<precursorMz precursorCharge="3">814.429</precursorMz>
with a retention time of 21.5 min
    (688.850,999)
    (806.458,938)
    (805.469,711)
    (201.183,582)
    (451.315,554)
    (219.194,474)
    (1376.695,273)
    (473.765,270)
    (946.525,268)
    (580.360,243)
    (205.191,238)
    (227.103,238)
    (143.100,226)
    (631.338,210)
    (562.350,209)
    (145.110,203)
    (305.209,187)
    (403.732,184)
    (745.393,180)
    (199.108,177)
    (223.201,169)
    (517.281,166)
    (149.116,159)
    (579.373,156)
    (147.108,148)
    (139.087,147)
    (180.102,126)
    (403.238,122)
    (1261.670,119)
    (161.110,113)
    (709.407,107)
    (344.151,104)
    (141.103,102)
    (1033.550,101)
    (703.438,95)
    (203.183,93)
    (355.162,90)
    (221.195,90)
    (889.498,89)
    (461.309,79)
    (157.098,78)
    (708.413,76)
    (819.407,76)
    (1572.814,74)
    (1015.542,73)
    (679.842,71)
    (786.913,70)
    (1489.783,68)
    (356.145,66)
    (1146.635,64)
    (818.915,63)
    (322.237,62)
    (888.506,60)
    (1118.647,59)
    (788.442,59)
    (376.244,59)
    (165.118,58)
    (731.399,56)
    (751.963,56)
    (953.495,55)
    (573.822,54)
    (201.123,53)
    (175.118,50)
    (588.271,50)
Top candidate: [iTRAQ8plex]-RLEAGDSIDDLM[Oxidation]PEQK[iTRAQ8plex], almost certain
PTMs: an iTRAQ 8-plex tag on the N-terminus, oxidation on M12 and an iTRAQ 8-plex tag on K16
Precursor neutral mass: 2440.265 Da
What each peak is:
199.11 internal PE-CO
201.12 internal SI
227.10 internal PE
305.21 whole tag
355.16 internal PEQ
403.24 y4^2
451.32 y1
461.31 b1
473.77 b6^2
517.28 b7^2
562.35 y2-NH3
573.82 b8^2
579.37 y2
631.34 b9^2
679.84 b10-H2O^2
688.85 b10^2
703.44 b3
708.41 y3
745.39 b11^2
788.44 y4-NH3
805.47 y4
818.92 b12^2
888.51 y5-CH4SO
946.53 b6
1015.54 b7-H2O
1033.55 b7
1118.65 a8
1146.64 b8
1261.67 b9
1376.70 b10
1489.78 b11
1572.81 b12-CH4SO

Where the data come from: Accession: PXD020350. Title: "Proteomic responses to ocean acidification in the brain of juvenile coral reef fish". The sample derives from Acanthochromis polyacanthus. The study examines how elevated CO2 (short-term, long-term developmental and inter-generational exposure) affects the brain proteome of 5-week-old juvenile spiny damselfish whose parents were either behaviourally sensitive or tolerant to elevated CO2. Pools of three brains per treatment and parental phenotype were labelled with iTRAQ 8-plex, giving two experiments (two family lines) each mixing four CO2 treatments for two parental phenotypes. The digestion used trypsin. Measured on Q Exactive HF.